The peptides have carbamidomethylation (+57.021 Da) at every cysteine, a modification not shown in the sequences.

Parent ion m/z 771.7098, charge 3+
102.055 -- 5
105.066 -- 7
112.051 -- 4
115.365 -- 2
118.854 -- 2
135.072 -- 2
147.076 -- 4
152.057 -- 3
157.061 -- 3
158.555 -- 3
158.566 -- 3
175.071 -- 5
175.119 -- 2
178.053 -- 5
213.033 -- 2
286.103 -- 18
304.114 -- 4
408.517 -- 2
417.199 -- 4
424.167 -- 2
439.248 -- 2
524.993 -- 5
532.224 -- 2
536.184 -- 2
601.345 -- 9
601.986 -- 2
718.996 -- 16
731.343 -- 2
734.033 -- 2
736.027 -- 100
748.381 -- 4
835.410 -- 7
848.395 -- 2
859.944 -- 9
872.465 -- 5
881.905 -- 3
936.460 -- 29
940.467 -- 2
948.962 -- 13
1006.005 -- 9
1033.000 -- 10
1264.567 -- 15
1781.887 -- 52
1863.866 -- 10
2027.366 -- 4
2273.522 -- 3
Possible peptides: {"SSELDPVNHGDLITSM[+15.9949]GQLQR": "secure"}
Modifications: oxidation on M16; Molecular formula: C95H157N29O36S; Precursor error: +0.4 ppm; Matched intensity: 46%; Protein: Chemotaxis protein CheA (cheA, P07363); Protein positions: 292-312; Taxon: Escherichia coli; Neutral mass: 2312.108 Da
Identified fragments: imm. E at 102.06 | a2 at 147.08 | b2-H2O at 157.06 | b2 at 175.07 | y1 at 175.12 | b3-H2O at 286.10 | b3 at 304.11 | b4 at 417.20 | b5 at 532.22 | y5 at 601.35 | y6-NH3 at 731.34 | y6 at 748.38 | y7 at 835.41 | b16-NH3 2+ at 848.40 | y8 at 936.46 | y17-NH3 2+ at 940.47 | y17 2+ at 948.96 | b12 at 1264.57 | y16 at 1781.89

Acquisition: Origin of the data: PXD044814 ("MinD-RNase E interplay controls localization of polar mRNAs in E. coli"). Source species: Escherichia coli. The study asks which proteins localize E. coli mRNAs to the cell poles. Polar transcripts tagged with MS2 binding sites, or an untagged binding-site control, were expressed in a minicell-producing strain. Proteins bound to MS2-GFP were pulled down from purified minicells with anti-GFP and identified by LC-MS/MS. Experimental condition: strain: chi1488 (minicell-producing); material: minicells (cell poles); extract: anti-GFP pull-down of MS2-GFP-bound RNA, on-bead tryptic digest. Digestion was done with trypsin. Instrument used: Q Exactive Plus. Fragment m/z values are singly charged equivalents where a charge could be assigned, and as recorded otherwise.